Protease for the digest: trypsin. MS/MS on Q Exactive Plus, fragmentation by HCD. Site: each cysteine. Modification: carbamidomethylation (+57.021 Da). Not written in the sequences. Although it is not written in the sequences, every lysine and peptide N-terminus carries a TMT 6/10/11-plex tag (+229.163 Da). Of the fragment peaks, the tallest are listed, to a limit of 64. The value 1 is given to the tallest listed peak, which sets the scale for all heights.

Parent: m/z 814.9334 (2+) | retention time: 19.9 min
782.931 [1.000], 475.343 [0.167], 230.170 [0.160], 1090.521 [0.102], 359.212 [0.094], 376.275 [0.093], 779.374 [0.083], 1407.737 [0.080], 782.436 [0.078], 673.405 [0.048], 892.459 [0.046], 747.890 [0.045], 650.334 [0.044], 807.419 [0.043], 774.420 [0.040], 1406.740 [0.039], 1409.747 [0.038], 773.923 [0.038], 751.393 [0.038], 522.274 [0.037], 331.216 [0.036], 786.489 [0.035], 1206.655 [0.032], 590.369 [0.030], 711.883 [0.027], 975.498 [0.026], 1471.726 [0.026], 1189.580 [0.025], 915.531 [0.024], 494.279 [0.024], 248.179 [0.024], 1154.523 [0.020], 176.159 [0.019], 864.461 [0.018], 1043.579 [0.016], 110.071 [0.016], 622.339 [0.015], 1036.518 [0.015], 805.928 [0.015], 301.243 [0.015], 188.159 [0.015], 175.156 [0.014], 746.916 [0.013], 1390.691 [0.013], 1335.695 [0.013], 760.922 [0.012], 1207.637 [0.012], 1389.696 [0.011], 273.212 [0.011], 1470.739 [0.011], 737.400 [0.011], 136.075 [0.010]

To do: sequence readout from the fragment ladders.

Precursor (2+) at m/z 814.9334: neutral mass 1627.852 Da.

In the y series, reading runs from the C-terminus and begins at water plus a proton (19.018):
y1 376.275: +357.257 = K(+229.16)
y2 475.343: +99.068 = V
y3 590.369: +115.026 = possibly D
y4 737.400: +147.031 = M(+15.99)
From the last y ion to the whole peptide (MH+): 891.46 = a stretch that the mass alone does not identify

Reading the b ions from the N-terminus, with a proton (1.007) as the start:
b1 359.212: +358.205 = E with the terminal +229.16
b2 522.274: +163.062 = Y
b3 650.334: +128.060 = Q
b4 779.374: +129.040 = E
b5 892.459: +113.085 = L/I
b7 1154.523: +262.064 = a gap that may be D + M(+15.99), or M + M (this step gives no order)
MH+ minus water minus the last b ion: 456.33 = a gap that may be K(+229.16) + V (this step gives no order)

From these steps alone: EYQELM[+15.9949](115.026 Da)VK. L is written for L/I.

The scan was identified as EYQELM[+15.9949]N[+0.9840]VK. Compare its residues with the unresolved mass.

Gap 115.026 -> N[+0.9840] (115.027)
The whole peptide comes to 1627.853 Da, against 1627.852 measured.

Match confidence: 99%
Peak assignments:
- 782.931: prec-CH4SO++
- 475.343: y2
- 230.170: tag ion
- 1090.521: b7-CH4SO
- 359.212: b1
- 376.275: y1
- 779.374: b4
- 673.405: y4-CH4SO
- 892.459: b5
- 650.334: b3
- 522.274: b2
- 331.216: a1
- 786.489: y5-CH4SO
- 1206.655: y8-CH4SO
- 590.369: y3
- 975.498: b6-CH4SO
- 915.531: y6-CH4SO
- 494.279: a2
- 1154.523: b7
- 864.461: a5
- 622.339: a3
- 805.928: prec-H2O++
- 737.400: y4
- 136.075: immonium Y